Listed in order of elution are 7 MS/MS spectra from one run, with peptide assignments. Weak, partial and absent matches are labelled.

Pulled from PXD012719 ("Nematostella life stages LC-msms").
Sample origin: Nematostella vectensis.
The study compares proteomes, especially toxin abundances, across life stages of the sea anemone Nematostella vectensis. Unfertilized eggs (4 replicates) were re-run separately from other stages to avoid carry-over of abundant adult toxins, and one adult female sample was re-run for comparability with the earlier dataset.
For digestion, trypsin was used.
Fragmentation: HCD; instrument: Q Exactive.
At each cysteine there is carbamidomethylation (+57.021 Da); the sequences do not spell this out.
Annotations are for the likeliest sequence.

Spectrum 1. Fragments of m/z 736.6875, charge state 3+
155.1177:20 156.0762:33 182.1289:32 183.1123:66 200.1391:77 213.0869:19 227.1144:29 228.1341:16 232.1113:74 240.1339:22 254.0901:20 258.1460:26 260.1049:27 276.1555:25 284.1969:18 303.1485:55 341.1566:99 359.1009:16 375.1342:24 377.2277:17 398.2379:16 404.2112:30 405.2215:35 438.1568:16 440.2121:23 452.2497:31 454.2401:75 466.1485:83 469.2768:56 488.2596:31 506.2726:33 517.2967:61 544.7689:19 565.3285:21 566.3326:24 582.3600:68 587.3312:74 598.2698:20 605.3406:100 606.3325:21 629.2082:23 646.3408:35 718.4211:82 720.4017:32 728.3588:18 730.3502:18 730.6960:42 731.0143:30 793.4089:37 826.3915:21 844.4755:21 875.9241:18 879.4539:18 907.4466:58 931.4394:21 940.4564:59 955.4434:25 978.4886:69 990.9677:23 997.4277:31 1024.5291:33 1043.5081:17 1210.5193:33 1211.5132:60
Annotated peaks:
  276.16 y2 +EK
  404.21 y3 +Q
  517.30 y4 +L
  646.34 y5 +E
  793.41 y6 +F
  907.45 y7 +N
  978.49 y8 +A
  228.13 b2 +QV
  258.15 y2-H2O
  544.77 y9-H2O(2+)
  440.21 b4-H2O
  826.39 b7-NH3
  955.44 b8-NH3
  200.14 a2
  730.35 parent-H2O(3+)
Likeliest peptide: QVTEKEQEEQANFELQEK picked at isotope +1 - 85%
Modifications: none

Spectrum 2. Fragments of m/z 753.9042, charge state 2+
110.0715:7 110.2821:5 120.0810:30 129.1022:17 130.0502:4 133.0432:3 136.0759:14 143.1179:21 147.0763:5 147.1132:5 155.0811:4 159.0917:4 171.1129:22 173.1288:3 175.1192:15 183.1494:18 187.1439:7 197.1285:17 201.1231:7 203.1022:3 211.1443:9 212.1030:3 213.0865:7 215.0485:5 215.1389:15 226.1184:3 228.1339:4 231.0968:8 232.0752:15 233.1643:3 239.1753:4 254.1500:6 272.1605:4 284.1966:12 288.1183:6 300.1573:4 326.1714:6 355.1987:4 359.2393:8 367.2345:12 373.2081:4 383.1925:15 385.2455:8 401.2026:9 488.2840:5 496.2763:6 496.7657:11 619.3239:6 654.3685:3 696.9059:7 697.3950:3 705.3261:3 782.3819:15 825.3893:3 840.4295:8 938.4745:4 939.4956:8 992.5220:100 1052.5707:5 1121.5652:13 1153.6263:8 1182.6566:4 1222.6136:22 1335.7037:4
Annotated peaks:
  175.12 y1 +R
  359.24 y3 +AI
  488.28 y4 +E
  619.32 y5 +M
  782.38 y6 +Y
  992.52 y8 +PI
  496.77 y8(2+)
  1121.57 y9 +E
  1222.61 y10 +T
  1335.70 y11 +I
  171.11 b2 +GI
  284.20 b3 +I
  385.25 b4 +T
  367.23 b4-H2O
  496.28 b5-H2O
  143.12 a2
  183.15 internal-PI-CO
  187.14 internal-IT-CO
  197.13 internal-IT-H2O
  203.10 internal-TE-CO
  211.14 internal-PI
  213.09 internal-TE-H2O
  215.14 internal-IT
  231.10 internal-TE
  705.33 internal-PIYMEA
  136.08 imm(Y)
Likeliest peptide: GIITEPIYMEAIR picked at isotope +1 - 99%
Modifications: none

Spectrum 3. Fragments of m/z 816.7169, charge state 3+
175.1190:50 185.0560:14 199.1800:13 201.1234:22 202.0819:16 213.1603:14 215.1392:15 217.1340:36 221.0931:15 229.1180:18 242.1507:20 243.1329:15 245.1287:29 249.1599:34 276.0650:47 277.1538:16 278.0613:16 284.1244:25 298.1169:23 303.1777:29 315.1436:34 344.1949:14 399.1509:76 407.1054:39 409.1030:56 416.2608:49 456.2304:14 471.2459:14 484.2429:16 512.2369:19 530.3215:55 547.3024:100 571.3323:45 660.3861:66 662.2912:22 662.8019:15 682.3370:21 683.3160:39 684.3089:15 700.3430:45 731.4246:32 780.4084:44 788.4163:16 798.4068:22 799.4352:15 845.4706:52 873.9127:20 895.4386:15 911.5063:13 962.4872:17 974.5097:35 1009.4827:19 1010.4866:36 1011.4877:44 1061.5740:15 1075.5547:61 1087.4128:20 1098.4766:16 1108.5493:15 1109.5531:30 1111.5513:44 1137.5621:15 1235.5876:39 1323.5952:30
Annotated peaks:
  175.12 y1 +R
  303.18 y2 +Q
  416.26 y3 +L
  547.30 y4 +M
  660.39 y5 +I
  731.42 y6 +A
  845.47 y7 +N
  974.51 y8 +E
  1075.55 y9 +T
  1235.59 y10 +C
  873.91 y15(2+)
  315.14 b2 +WQ
  700.34 b6
  1098.48 b10
  298.12 b2-NH3
  682.34 b6-H2O
  683.32 b6-NH3
  284.12 internal-PAD
  399.15 internal-PADD
  512.24 internal-PADDL
Likeliest peptide: WQANSLPADDLCTENAIMLQR picked at isotope +2 - 55%; else WQAN[Deamidated]SLPADDLCTENAIMLQR picked at isotope +1 - 35%
The extra dalton could be deamidation or an isotope peak.

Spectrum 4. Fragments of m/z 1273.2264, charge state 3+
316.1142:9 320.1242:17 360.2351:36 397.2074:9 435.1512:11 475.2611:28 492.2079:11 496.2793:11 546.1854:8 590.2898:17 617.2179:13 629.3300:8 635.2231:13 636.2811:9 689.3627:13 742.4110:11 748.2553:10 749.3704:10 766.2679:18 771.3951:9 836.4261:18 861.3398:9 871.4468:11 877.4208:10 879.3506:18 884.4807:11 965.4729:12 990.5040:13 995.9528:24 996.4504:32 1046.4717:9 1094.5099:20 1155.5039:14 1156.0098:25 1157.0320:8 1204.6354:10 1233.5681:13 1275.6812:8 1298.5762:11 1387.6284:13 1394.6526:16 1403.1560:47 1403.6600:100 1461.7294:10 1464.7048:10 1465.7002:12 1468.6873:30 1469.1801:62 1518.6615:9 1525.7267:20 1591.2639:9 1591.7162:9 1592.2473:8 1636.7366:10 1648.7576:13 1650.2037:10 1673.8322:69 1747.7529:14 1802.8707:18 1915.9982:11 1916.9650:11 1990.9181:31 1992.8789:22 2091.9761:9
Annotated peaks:
  360.24 y3 +KGR
  475.26 y4 +D
  590.29 y5 +D
  689.36 y6 +V
  836.43 y7 +F
  965.47 y8 +E
  1094.51 y9 +E
  1464.70 y12 +EQI
  1636.74 y14 +GD
  1990.92 y17 +PEQ
  995.95 y17(2+)
  2091.98 y18 +T
  1046.47 y18(2+)
  1155.50 y20(2+) +SM
  1233.57 y22(2+) +GV
  1403.16 y25(2+) +PLE
  1468.69 y26(2+) +M
  316.11 b3 +AED
  635.22 b6 +GFD
  766.27 b7 +M
  879.35 b8 +I
  1747.75 y15-NH3
  1394.65 y25-NH3(2+)
  617.22 b6-H2O
  748.26 b7-H2O
  861.34 b8-H2O
  320.12 internal-DGF
  397.21 internal-PLEG
  435.15 internal-DGFD
  496.28 internal-PLEGV
  996.45 y17(2+) isotope
  1156.01 y20(2+) isotope
  1403.66 y25(2+) isotope
  1465.70 y12 isotope
  1469.18 y26(2+) isotope
Likeliest peptide: AEDGFDMIMPLEGVSMTPEQGDEQIEEFVDDKGR picked at isotope +3 - 95%
Modifications: none

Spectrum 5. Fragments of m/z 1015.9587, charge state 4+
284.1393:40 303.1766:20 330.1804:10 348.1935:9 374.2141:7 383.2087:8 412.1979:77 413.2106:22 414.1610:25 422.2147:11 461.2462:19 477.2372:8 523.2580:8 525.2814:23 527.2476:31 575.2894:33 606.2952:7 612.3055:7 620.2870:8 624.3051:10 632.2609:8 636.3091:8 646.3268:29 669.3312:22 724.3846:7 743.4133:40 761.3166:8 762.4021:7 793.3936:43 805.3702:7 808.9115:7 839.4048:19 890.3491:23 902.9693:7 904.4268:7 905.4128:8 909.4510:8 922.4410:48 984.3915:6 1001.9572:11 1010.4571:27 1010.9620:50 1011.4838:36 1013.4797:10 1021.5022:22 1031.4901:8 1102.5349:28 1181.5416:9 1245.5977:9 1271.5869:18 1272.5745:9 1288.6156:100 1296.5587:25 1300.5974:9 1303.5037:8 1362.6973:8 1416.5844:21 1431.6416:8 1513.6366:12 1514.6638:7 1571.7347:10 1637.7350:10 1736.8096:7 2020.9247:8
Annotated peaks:
  303.18 y3 +AGR
  374.21 y4 +A
  461.25 y5 +S
  575.29 y6 +N
  646.33 y7 +A
  793.39 y8 +F
  922.44 y9 +E
  1021.50 y10 +V
  1181.54 y11 +C
  1296.56 y12 +D
  1637.74 y15 +NNL
  1736.81 y16 +V
  1010.46 y18(2+) +PW
  348.19 b3 +FSL
  624.31 b5 +FE
  1013.48 b8 +PYE
  1513.64 b13
  904.43 y9-H2O
  905.41 y9-NH3
  1001.96 y18-NH3(2+)
  1514.66 y28-H2O(2+)
  330.18 b3-H2O
  606.30 b5-H2O
  1010.96 parent-H2O(4+)
  383.21 internal-PWV
  414.16 internal-PSDN
  477.24 internal-SLFE
  527.25 internal-PSDNI
Likeliest peptide: FSLFEPYEGGQEEPSDNIPWVNNLDCVEFANSAAGR picked at isotope +2 - 55%; else FSLFEPYEGGQEEPSDN[Deamidated]IPWVNNLDCVEFANSAAGR picked at isotope +1 - 15%; else FSLFEPYEGGQEEPSDNIPWVNN[Deamidated]LDCVEFANSAAGR picked at isotope +1 - 10%; else FSLFEPYEGGQEEPSDNIPWVN[Deamidated]NLDCVEFANSAAGR picked at isotope +1 - 10%
The extra dalton could be deamidation or an isotope peak.

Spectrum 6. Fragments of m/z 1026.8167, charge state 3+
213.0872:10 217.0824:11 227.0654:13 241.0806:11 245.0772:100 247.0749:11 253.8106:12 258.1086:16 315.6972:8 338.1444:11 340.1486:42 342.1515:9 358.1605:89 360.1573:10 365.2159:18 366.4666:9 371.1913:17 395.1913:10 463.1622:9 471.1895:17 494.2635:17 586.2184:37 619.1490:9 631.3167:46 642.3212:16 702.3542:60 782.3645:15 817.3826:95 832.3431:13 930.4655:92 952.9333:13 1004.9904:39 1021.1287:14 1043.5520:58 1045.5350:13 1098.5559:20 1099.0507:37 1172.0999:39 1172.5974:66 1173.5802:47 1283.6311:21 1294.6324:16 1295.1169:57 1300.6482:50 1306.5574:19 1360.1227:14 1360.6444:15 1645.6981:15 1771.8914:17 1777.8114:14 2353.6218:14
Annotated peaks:
  365.22 y3 +AFK
  494.26 y4 +E
  631.32 y5 +H
  702.35 y6 +A
  817.38 y7 +D
  930.47 y8 +L
  1043.55 y9 +L
  1172.60 y10 +E
  1300.65 y11 +Q
  1004.99 y17(2+)
  1294.63 y22(2+)
  1360.12 y23(2+) +M
  245.08 b2 +ED
  358.16 b3 +L
  1306.56 b11
  832.34 b14(2+) +VEE
  952.93 b16(2+) +IQ
  1283.63 y11-NH3
  642.32 y11-NH3(2+)
  1045.54 y18-H2O(2+)
  227.07 b2-H2O
  340.15 b3-H2O
  471.19 b4-H2O
  586.22 b5-H2O
  1645.70 b14-H2O
  217.08 a2
  247.07 internal-MD
  258.11 internal-QE
  338.14 internal-AHE
  360.16 internal-DLM
  371.19 internal-EIQ
Likeliest peptide: EDLMDMFSVHTVEEIQELLDAHEAFK picked at isotope +2 - 99%
Modifications: none

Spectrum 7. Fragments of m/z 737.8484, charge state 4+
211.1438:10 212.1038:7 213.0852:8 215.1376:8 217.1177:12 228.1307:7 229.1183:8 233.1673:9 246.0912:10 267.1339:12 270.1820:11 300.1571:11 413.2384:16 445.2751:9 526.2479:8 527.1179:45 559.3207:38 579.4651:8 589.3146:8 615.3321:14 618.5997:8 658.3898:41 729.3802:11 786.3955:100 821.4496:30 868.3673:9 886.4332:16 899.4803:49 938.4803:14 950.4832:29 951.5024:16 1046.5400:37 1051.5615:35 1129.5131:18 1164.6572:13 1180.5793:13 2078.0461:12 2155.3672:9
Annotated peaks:
  445.28 y4
  559.32 y5 +N
  658.39 y6 +V
  821.45 y7 +Y
  950.48 y8 +E
  1180.58 y10 +TE
  270.18 b3 +GVL
  786.40 b8
Likeliest peptide: GVLACLDGYMNIAMEQTEEYVNGQLK picked at isotope +2 - 85%
Modifications: only the fixed ones